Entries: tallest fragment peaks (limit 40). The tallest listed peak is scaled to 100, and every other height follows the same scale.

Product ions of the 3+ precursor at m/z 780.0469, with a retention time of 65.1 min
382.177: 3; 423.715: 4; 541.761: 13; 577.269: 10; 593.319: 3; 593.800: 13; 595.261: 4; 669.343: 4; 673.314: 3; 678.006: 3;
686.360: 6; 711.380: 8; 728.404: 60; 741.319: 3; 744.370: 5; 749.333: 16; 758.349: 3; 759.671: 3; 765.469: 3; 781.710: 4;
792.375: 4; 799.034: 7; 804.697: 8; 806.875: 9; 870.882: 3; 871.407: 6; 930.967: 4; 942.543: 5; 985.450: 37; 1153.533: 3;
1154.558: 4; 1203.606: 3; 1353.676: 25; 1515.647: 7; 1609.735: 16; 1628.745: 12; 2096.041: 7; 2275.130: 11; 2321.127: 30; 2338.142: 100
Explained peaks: no ion series assigned
Call: unassigned
Measured neutral mass: 2337.119 Da

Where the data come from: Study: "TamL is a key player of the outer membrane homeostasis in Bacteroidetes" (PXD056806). The sample material stems from Flavobacterium johnsoniae. Experimental condition: medium: CYE medium. Protein digestion was performed with trypsin. Which instrument? timsTOF Pro.